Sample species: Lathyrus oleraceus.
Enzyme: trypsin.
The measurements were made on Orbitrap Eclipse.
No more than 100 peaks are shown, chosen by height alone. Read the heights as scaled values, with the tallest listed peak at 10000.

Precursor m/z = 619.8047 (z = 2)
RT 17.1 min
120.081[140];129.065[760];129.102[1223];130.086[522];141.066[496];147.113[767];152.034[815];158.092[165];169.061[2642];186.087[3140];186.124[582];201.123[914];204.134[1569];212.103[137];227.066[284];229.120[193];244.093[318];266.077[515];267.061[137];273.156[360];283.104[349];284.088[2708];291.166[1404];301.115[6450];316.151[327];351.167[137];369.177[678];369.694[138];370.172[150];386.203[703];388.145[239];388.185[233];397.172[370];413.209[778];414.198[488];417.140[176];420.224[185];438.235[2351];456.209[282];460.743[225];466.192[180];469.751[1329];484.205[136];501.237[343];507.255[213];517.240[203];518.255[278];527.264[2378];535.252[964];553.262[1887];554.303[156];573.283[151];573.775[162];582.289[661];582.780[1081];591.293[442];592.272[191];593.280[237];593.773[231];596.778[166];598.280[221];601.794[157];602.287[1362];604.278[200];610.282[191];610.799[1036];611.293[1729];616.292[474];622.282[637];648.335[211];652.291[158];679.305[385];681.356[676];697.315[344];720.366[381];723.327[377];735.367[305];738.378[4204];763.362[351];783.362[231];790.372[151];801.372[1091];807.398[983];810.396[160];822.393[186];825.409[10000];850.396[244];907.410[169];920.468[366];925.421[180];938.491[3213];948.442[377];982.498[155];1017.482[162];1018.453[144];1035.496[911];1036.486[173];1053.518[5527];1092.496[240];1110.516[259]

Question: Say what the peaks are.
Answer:
imm. F 120.081
y1-H2O 129.102
y1-NH3 130.086
y1 147.113
a2 158.092
b2-NH3 169.061
b2 186.087
y2-H2O 186.124
LS internal 201.123
y2 204.134
DL internal 229.120
QD internal 244.093
y3-H2O 273.156
b3-H2O 283.104
b3-NH3 284.088
y3 291.166
b3 301.115
DLS internal 316.151
y7++ 369.694
a4 386.203
SGKD internal 388.185
b4-NH3 397.172
y8++ 413.209
b4 414.198
y4-H2O 420.224
y4 438.235
y9-H2O++ 460.743
y9++ 469.751
b5-NH3 484.205
y10-H2O++ 518.255
y10++ 527.264
y5-H2O 535.252
y5 553.262
y11-H2O++ 582.289
y11-NH3++ 582.780
y11++ 591.293
parent-H2O++ 610.799
parent-NH3++ 611.293
y6 681.356
y7-H2O 720.366
y7 738.378
b8-H2O 783.362
b8 801.372
y8-H2O 807.398
y8 825.409
y9 938.491
b9 948.442
b10-NH3 1018.453
y10-NH3 1036.486
y10 1053.518
b11 1092.496

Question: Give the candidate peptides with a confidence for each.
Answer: GQDLSGKDFSGK (confident, 99%)

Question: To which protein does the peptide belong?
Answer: Thylakoid lumenal 15 kDa protein 1, chloroplastic (KIW84_053625, A0A9D4WT81, Pisum sativum), residues 90 to 101.